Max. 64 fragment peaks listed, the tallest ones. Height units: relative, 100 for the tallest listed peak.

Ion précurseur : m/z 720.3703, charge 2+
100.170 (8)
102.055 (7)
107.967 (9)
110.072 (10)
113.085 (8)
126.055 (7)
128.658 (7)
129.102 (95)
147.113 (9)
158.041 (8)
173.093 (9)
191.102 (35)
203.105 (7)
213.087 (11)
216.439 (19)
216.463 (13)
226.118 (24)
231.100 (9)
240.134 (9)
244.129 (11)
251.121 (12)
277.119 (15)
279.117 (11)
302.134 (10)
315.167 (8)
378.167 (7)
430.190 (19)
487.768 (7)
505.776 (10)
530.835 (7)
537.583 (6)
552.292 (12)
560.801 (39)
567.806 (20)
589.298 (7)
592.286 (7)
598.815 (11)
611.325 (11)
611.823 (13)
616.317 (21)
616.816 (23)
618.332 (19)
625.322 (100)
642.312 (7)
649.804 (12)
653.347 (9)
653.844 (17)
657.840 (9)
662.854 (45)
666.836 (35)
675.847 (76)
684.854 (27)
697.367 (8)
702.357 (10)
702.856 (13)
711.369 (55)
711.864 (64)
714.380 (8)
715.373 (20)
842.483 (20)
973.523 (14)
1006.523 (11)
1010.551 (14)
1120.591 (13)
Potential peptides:
#1 DKADRKKMFETA: very high, 99%
Theoretical neutral mass: 1438.7238 Da | Error: +1.5 ppm | Explained intensity: 63% | Backbone bonds with an ion: 10 of 11 | Protein match: Troponin I (B9VJM2) | Protein positions: 160-171 | Observed mass: 1438.726 Da | Order not shown by the fragments: R5-K6
Interpreted peaks:
102.055,imm. E
173.093,y2-H2O
191.102,y2
226.118,b2-H2O
244.129,b2
251.121,internal MF-CO
277.119,internal FE
279.117,internal MF
302.134,y3-H2O
315.167,b3
378.167,internal FET
430.190,b4
505.776,y8++
552.292,b9-NH3++
560.801,b9++
598.815,y10++
616.317,b10-H2O++
616.816,b10-H2O++ iso1
625.322,b10++
653.844,y11-H2O++
662.854,y11++
666.836,b11-H2O++
675.847,b11++
697.367,b6-NH3
711.369,precursor-H2O++
711.864,precursor-NH3++
714.380,b6
842.483,b7
973.523,b8
1010.551,y8
1120.591,b9

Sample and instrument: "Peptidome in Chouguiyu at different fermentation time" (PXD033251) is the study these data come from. The sample analysed here came from Siniperca chuatsi. Proteolytic digestion was not part of the sample preparation. The mass spectrometer used was Q Exactive HF, with HCD as the fragmentation method.